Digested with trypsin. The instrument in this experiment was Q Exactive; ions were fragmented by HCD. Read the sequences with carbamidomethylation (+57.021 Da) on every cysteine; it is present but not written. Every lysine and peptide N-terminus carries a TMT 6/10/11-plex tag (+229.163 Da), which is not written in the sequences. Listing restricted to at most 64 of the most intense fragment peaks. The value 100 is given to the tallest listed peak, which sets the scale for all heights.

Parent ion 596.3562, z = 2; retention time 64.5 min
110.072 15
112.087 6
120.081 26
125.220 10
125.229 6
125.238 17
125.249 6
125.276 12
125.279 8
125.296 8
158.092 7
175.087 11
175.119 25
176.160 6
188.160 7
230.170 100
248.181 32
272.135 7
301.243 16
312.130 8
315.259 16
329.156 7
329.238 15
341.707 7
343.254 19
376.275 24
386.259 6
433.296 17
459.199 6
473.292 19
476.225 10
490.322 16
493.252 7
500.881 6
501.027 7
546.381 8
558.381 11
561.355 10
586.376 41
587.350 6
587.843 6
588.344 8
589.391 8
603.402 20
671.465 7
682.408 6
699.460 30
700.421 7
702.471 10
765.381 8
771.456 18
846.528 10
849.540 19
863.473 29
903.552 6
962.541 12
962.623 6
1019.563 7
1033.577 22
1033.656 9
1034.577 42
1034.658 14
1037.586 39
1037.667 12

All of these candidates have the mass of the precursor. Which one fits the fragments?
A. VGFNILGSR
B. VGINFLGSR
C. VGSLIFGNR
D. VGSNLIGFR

Option C: VGSLIFGNR. b and y ions that find a matching peak: 4 for A, 4 for B, 10 for C and 6 for D.

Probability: 0.99
Marked peaks: 175.119 [y1]; 493.252 [y4]; 863.473 [y8]; 329.238 [b1]; 386.259 [b2]; 473.292 [b3]; 586.376 [b4]; 699.460 [b5]; 846.528 [b6]; 903.552 [b7]; 158.092 [y1-NH3]; 272.135 [y2-NH3]; 329.156 [y3-NH3]; 476.225 [y4-NH3]; 301.243 [a1]; 558.381 [a4]; 671.465 [a5]; 587.350 [p-H2O 2+]; 587.843 [p-NH3 2+]; 112.087 [Imm-R-NH3]; 120.081 [Imm-F]; 230.170 [whole tag]; 588.344 [p-NH3 2+ isotope]
Likely interfering peptide: IFVGGIK [z=2] - 376.275 [y1]; 490.322 [b2]; 546.381 [y3]; 589.391 [b3]; 603.402 [y4]; 702.471 [y5]; 849.540 [y6]